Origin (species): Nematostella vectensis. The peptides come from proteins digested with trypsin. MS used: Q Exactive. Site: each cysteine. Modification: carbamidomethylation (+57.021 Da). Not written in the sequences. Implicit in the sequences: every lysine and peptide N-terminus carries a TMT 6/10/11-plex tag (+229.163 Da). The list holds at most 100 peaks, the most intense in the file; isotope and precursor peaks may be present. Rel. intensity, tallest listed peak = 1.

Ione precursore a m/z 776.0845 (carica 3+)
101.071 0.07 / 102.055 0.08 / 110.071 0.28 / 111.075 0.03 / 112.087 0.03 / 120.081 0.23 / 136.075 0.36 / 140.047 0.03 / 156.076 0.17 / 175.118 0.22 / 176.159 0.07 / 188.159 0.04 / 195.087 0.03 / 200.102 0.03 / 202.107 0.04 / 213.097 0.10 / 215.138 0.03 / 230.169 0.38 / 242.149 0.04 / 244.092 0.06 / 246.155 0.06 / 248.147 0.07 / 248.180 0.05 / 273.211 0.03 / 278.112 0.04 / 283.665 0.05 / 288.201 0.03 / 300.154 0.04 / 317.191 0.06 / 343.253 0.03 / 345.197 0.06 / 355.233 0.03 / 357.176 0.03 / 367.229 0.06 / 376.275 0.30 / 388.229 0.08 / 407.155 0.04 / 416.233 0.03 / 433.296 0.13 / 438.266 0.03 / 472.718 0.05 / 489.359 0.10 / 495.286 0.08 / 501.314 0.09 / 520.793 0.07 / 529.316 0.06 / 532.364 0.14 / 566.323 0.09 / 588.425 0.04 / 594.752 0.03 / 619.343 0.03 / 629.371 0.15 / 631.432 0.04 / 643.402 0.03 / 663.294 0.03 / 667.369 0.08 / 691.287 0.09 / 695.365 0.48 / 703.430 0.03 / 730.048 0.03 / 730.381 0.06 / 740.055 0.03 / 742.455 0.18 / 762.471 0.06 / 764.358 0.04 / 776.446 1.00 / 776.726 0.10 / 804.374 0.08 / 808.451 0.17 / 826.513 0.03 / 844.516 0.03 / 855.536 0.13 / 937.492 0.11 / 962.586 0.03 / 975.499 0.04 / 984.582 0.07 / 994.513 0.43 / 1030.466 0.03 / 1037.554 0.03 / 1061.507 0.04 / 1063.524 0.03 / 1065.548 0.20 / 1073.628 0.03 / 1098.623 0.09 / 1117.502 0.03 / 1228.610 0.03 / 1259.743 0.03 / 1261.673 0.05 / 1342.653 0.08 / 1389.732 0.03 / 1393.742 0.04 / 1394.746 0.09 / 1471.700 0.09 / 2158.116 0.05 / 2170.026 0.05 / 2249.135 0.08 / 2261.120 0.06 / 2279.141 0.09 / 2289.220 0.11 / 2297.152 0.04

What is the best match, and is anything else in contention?
HQAELEGAYNELLQLAAAR [near certain, 99%]

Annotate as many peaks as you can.
mz,ion
175.118,y(1)
246.155,y(2)
317.191,y(3)
388.229,y(4)
501.314,y(5)
629.371,y(6)
742.455,y(7)
855.536,y(8)
984.582,y(9)
1098.623,y(10)
1389.732,y(13)
367.229,b(1)
495.286,b(2)
248.147,b(2)^2+
566.323,b(3)
283.665,b(3)^2+
695.365,b(4)
808.451,b(5)
937.492,b(6)
994.513,b(7)
1065.548,b(8)
1228.610,b(9)
1342.653,b(10)
1471.700,b(11)
667.369,a(4)
1037.554,a(8)
200.102,internal-QA
242.149,internal-LQ
244.092,internal-NE
278.112,internal-YN
300.154,internal-LEG
355.233,internal-LLQ
357.176,internal-NEL
407.155,internal-YNE
101.071,imm. Q
102.055,imm. E
110.071,imm. H
112.087,imm. R-17
136.075,imm. Y
230.169,cleaved tag
111.075,imm. H M+1

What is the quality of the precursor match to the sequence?
Calc. m/z 776.0833, error +1.6 ppm.

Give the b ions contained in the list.
b1, b2, b3, b4, b5, b6, b7, b8, b9, b10 and b11.